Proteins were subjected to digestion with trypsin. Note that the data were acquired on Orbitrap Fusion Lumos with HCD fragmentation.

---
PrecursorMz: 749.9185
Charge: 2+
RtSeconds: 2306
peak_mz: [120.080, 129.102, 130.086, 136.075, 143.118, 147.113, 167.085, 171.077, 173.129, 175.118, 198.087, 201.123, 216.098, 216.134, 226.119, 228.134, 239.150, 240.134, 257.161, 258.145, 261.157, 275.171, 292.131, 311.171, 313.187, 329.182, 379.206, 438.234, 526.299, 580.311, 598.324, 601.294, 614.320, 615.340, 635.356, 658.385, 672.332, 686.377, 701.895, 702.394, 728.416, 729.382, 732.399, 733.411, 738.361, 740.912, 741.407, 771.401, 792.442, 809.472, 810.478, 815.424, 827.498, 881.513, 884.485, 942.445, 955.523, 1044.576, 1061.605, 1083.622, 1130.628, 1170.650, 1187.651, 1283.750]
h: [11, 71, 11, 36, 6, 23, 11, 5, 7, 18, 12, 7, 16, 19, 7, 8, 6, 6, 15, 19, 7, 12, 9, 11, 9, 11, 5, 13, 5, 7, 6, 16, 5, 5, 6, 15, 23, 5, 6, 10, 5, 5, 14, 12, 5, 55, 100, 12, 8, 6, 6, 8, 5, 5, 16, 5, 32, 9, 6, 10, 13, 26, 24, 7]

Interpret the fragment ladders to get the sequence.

Precursor: m/z 749.9185; charge: 2+; neutral mass: 1497.822 Da.

y ions read from the C-terminal end; the starting point is water plus a proton (19.018):
y1 147.113: +128.095 = K
y2 275.171: +128.058 = Q
y3 438.234: +163.063 = Y
y4 601.294: +163.060 = Y
y5 672.332: +71.038 = A
y6 771.401: +99.069 = V
y7 884.485: +113.084 = L/I
y8 955.523: +71.038 = A
y9 1083.622: +128.099 = K
y10 1170.650: +87.028 = S
y11 1283.750: +113.100 = L/I
Going from the last y ion to the whole peptide (MH+): 215.08 = a gap that could be N + T, or Q + S

b series, read from the N-terminus, beginning at a proton (1.007):
b2 216.098: +215.091 = a gap that could be N + T, or Q + S
b3 329.182: +113.084 = L/I
b ion 615.340: +286.158 = an unread stretch
b ion 827.498: +212.158 = a gap that could be L/I + V
b ion 1061.605: +234.107 = a gap that could be A + Y, or F + S, or H + P
The last b ion falls 419.21 short of MH+ minus water, which corresponds to an unread stretch

Partial sequence: [215.091 Da]LSKALVAYYQK. Each L may be isoleucine.

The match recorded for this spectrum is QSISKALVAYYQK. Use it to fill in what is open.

QS accounts for the 215.091 gap (calc. 215.091).
The whole peptide comes to 1497.819 Da, against 1497.822 measured.

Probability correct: 0.99
Annotation: 741.407 (parent-NH3^2+) | 129.102 (y1-H2O) | 740.912 (parent-H2O^2+) | 136.075 (immonium Y) | 955.523 (y8) | 1170.650 (y10) | 672.332 (y5) | 147.113 (y1) | 258.145 (y2-NH3) | 216.134 (int(SK)) | 884.485 (y7) | 216.098 (b2) | 601.294 (y4) | 257.161 (y2-H2O) | 438.234 (y3) | 771.401 (y6) | 198.087 (b2-H2O) | 275.171 (y2) | 311.171 (b3-H2O) | 329.182 (b3) | 130.086 (y1-NH3) | 1083.622 (y9) | 1044.576 (b10-NH3) | 292.131 (int(YQ)) | 1283.750 (y11) | 173.129 (int(SI-CO)) | 201.123 (int(SI)) | 598.324 (b6-NH3) | 810.478 (b8-NH3) | 1061.605 (b10) | 881.513 (b9-NH3) | 526.299 (b5-H2O) | 827.498 (b8) | 615.340 (b6)
Likely also present: PSKGPLQSVQVFGR, charge 2, m/z 750.42; its peaks: 175.118 (y1) | 313.187 (b3) | 379.206 (y3) | 1130.628 (y10) | 1187.651 (y11)